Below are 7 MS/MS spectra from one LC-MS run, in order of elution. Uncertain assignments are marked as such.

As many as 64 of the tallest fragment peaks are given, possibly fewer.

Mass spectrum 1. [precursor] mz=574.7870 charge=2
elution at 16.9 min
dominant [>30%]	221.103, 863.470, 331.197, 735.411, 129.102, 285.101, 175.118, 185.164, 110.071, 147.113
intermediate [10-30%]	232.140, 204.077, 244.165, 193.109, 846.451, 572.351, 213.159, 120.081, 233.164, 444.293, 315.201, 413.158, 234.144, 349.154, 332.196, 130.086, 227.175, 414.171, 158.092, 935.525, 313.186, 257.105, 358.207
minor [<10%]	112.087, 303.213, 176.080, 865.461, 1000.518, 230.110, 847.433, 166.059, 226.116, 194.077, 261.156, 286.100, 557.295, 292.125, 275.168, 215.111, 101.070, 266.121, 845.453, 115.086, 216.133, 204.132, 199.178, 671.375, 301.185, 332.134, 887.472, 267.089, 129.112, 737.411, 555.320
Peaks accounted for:
175.118  y1 +R
232.140  y2 +G
444.293  y4 +IV
572.351  y5 +Q
735.411  y6 +Y
863.470  y7 +Q
1000.518  y8 +H
285.101  b2 +M[+15.9949]H
413.158  b3 +Q
158.092  y1-NH3
215.111  y2-NH3
555.320  y5-NH3
846.451  y7-NH3
221.103  b2-CH4SO
267.089  b2-H2O
257.105  a2
101.070  Q immonium
110.071  H immonium
112.087  R-NH3 immonium
129.112  R immonium
Best match: M[+15.9949]HQYQIVGR via the M+1 peak - 0.95
Theoretical neutral mass: 1146.5604 Da | Residues whose order the peaks leave open: I6-V7

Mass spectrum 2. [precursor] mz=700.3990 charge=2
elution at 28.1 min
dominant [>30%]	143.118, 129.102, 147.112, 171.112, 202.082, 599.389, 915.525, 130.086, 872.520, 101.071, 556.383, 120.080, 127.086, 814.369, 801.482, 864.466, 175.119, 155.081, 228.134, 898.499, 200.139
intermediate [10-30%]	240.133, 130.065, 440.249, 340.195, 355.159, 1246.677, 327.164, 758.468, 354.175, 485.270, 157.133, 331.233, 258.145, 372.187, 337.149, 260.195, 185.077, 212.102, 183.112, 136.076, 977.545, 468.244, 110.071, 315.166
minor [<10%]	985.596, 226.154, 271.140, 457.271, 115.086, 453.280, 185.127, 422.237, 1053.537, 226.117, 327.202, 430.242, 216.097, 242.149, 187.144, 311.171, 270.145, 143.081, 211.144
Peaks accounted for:
147.112  y1 +K
260.195  y2 +I
331.233  y3 +A
599.389  y5 +PK[+43.0058]
801.482  y7 +TT
915.525  y8 +N
171.112  b2 +GL
258.145  b3 +S
372.187  b4 +N
485.270  b5 +L
129.102  y1-H2O
130.086  y1-NH3
898.499  y8-NH3
240.133  b3-H2O
354.175  b4-H2O
355.159  b4-NH3
468.244  b5-NH3
143.118  a2
157.133  int AI-CO
185.127  int AI
200.139  int NL-CO
202.082  int SN
216.097  int NT
228.134  int NL
315.166  int LSN
340.195  int PK[+43.0058]A
453.280  int PK[+43.0058]AI
Best match: GLSNLNTTPK[+43.0058]AIK - 0.90
Theoretical neutral mass: 1398.7831 Da | Residues whose order the peaks leave open: G1-L2, P9-K10

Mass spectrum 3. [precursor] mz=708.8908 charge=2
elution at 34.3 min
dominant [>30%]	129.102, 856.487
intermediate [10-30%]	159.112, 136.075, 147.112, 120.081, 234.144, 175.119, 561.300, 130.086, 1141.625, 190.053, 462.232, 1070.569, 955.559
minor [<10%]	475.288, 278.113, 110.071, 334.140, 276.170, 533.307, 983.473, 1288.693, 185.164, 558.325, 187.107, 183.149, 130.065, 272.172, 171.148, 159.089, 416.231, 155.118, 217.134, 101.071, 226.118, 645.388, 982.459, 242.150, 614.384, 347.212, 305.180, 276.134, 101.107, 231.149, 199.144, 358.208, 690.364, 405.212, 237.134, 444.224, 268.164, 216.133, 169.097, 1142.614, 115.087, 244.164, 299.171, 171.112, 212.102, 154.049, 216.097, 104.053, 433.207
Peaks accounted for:
147.112  y1 +K
234.144  y2 +S
475.288  y5 +GAI
645.388  y7 +GL
856.487  y9 +PN
955.559  y10 +V
1141.625  y12 +AD
1288.693  y13 +F
276.170  b2 +KF
347.212  b3 +A
462.232  b4 +D
561.300  b5 +V
1070.569  b11
129.102  y1-H2O
130.086  y1-NH3
216.133  y2-H2O
444.224  b4-H2O
101.107  a1
533.307  a5
242.150  int LGA
299.171  int GLGA
334.140  int FAD
433.207  int FADV
120.081  F immonium
Best match: KFADVPNGLGAISK - 0.50 or KFADVPNGLGALSK - 0.50
These differ only by I and L, which have the same mass.

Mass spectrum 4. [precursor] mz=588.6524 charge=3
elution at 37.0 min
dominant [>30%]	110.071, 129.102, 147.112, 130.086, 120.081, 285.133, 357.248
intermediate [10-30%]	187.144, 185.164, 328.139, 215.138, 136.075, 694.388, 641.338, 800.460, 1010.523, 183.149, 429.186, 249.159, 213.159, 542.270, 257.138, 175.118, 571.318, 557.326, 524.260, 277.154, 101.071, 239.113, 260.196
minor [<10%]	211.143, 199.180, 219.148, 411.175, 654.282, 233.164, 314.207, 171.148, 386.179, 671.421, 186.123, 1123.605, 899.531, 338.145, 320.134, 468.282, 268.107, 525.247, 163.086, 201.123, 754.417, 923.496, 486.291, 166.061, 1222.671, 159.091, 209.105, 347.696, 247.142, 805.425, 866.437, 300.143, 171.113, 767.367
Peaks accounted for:
147.112  y1 +K
260.196  y2 +L
357.248  y3 +P
486.291  y4 +E
557.326  y5 +A
694.388  y6 +H
347.696  y6++
923.496  y8 +TQ
1010.523  y9 +S
1123.605  y10 +I
1222.671  y11 +V
328.139  b2 +[+43.0058]-FH
429.186  b3 +T
542.270  b4 +I
641.338  b5 +V
754.417  b6 +I
129.102  y1-H2O
130.086  y1-NH3
468.282  y4-H2O
411.175  b3-H2O
524.260  b4-H2O
163.086  a1
300.143  a2
183.149  int PL-CO
185.164  int IV-CO
187.144  int TI-CO
201.123  int IS
211.143  int PL
213.159  int IV
215.138  int TI
239.113  int HT
314.207  int TIV
320.134  int HAE-H2O
338.145  int HAE
101.071  Q immonium
110.071  H immonium
120.081  F immonium
Best match: [+43.0058]-FHTIVISTQHAEPLK - 0.85
Theoretical neutral mass: 1762.9366 Da | Residues whose order the peaks leave open: F1-H2, T8-Q9

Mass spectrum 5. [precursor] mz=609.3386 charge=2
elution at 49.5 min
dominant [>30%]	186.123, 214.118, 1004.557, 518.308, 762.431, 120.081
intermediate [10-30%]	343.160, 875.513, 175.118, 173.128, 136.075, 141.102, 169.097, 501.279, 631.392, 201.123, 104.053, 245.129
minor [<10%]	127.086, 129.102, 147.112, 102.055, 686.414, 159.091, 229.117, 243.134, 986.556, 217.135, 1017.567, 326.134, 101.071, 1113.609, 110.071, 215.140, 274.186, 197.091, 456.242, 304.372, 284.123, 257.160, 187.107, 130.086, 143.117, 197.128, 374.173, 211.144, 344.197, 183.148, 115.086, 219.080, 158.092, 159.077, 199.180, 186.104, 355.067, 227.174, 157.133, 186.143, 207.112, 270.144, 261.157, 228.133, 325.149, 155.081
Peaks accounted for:
175.118  y1 +R
274.186  y2 +V
518.308  y4 +PF
631.392  y5 +I
762.431  y6 +M
875.513  y7 +L
1004.557  y8 +E
214.118  b2 +NV
343.160  b3 +E
456.242  b4 +L
158.092  y1-NH3
257.160  y2-NH3
501.279  y4-NH3
197.091  b2-NH3
325.149  b3-H2O
326.134  b3-NH3
186.123  a2
183.148  int IP-CO
201.123  int VE-CO
211.144  int IP
215.140  int EL-CO
217.135  int LM-CO
229.117  int VE
243.134  int EL
245.129  int LM
344.197  int PFV
374.173  int ELM
102.055  E immonium
104.053  M immonium
120.081  F immonium
Best match: NVELMIPFVR - 0.99
Theoretical neutral mass: 1216.6638 Da | Cleavage: one end was not made by the enzyme | Residues whose order the peaks leave open: N1-V2, P7-F8

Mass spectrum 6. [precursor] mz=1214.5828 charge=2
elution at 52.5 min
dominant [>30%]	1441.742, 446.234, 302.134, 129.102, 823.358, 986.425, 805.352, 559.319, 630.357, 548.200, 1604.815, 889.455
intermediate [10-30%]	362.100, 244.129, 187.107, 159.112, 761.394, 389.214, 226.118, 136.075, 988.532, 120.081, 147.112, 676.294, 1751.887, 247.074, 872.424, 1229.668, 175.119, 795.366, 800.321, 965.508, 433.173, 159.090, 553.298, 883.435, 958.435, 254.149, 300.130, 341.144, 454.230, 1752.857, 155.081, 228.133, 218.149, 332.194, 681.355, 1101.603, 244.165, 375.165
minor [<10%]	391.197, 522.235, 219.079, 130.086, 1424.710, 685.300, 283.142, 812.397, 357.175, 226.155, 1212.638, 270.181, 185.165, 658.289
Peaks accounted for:
147.112  y1 +K
218.149  y2 +A
332.194  y3 +N
389.214  y4 +G
446.234  y5 +G
559.319  y6 +I
630.357  y7 +A
761.394  y8 +M
889.455  y9 +Q
988.532  y10 +V
1101.603  y11 +L
1229.668  y12 +Q
1441.742  y14 +PD
1604.815  y15 +Y
1751.887  y16 +F
187.107  b2 +SV
302.134  b3 +D
433.173  b4 +M
548.200  b5 +D
676.294  b6 +K
823.358  b7 +F
986.425  b8 +Y
129.102  y1-H2O
130.086  y1-NH3
872.424  y9-NH3
1212.638  y12-NH3
1424.710  y14-NH3
658.289  b6-H2O
805.352  b7-H2O
159.112  a2
795.366  a7
958.435  a8
219.079  int DM-CO
228.133  int VQ
244.129  int DK
247.074  int DM
300.130  int GGNA
341.144  int PDQ
357.175  int DQL
362.100  int DMD
375.165  int MDK
391.197  int DKF
454.230  int PDQL
522.235  int MDKF
553.298  int PDQLV
681.355  int PDQLVQ
120.081  F immonium
136.075  Y immonium
Best match: SVDMDKFYPDQLVQMAIGGNAK via the M+1 peak - 0.99
Theoretical neutral mass: 2426.1610 Da | Residues whose order the peaks leave open: S1-V2, P9-D10

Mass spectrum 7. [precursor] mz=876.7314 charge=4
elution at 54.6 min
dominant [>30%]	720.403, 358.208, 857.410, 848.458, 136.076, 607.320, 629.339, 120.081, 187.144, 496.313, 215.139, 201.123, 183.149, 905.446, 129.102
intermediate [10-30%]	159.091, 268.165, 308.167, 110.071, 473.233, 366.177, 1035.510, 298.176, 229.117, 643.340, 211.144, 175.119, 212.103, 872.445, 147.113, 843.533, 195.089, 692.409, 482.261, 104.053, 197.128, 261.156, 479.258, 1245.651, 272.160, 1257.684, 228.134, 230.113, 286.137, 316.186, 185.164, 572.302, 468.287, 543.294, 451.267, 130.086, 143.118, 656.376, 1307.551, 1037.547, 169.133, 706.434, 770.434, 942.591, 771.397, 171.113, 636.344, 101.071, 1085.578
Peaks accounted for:
147.113  y1 +K
261.156  y2 +N
358.208  y3 +P
473.233  y4 +D
572.302  y5 +V
643.340  y6 +A
771.397  y7 +Q
872.445  y8 +T
1035.510  y9 +Y
1245.651  y11 +PL
195.089  b2 +GH
129.102  y1-H2O
130.086  y1-NH3
286.137  int AVD
366.177  int HID
101.071  Q immonium
110.071  H immonium
136.076  Y immonium
Best match: GHHIDALPANGILVIEGIHALNPLYTQAVDPNK via the M+3 peak - 0.55 or GHHIDALPAN[+0.9840]GILVIEGIHALNPLYTQAVDPNK via the M+2 peak - 0.25
The 1 Da shift has two readings: isotope or deamidation.

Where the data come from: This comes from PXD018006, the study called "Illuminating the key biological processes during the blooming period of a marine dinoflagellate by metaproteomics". Species sampled: Prorocentrum donghaiense. Metaproteomic comparison of field-collected cells of the bloom-forming marine dinoflagellate Prorocentrum donghaiense at non-bloom, mid-bloom and late-bloom stages, asking how high biomass growth is sustained under low CO2 and inorganic nutrients. The deposited runs appear to be high-pH fractions of peptide samples. Trypsin digestion, Strata-X C18 desalting, high-pH reversed-phase fractionation into 10 fractions, each analysed twice by nano-LC-MS/MS on a Q Exactive HF, data-dependent top-30 acquisition, label-free. Sample conditions: material: cells (field phytoplankton); setting: coastal sea, dinoflagellate bloom area; extract: tryptic peptides, high-pH reversed-phase fraction. Proteins were subjected to digestion with trypsin. The instrument in this experiment was Q Exactive HF; ions were fragmented by HCD.